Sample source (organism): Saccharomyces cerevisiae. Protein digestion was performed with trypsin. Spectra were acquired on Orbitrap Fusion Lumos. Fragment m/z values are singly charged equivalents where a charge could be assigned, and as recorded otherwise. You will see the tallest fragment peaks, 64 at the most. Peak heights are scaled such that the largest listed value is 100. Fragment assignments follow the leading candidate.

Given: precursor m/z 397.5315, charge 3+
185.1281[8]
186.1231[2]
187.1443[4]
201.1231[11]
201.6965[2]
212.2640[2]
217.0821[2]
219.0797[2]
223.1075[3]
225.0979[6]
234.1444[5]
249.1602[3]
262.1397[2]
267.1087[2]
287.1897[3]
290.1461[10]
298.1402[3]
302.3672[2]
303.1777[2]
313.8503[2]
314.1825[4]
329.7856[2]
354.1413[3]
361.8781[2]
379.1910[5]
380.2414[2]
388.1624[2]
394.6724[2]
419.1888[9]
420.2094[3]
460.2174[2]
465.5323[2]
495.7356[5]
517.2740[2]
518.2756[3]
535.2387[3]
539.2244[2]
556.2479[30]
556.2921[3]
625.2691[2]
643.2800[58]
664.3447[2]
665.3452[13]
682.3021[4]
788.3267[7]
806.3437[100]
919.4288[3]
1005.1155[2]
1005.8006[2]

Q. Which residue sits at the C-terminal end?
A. Arginine (R).

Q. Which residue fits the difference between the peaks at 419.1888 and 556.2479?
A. The separation is 137.0591, consistent with histidine (H) at residue mass 137.0589.

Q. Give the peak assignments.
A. 185.1281 int(AI), 201.1231 b2, 225.0979 int(SH), 267.1087 int(HE), 290.1461 y2, 354.1413 int(SHE), 388.1624 int(YSH), 394.6724 y6-H2O++, 419.1888 y3, 460.2174 y7++, 495.7356 y8++, 539.2244 y4-NH3, 556.2479 y4, 625.2691 y5-H2O, 643.2800 y5, 788.3267 y6-H2O, 806.3437 y6, 919.4288 y7

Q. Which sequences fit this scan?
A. TVAIYSHEDR
Probability: 99%

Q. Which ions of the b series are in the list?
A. b2.

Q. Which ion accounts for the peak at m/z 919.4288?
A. That's y7 at m/z 919.4288, in other words the last 7 residues (IYSHEDR), charge 1+.

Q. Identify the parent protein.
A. Pyruvate carboxylase 1 (PYC1, P11154), residues 45 to 54.

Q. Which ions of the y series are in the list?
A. y2, y3, y4, y5, y6, y7 and y8.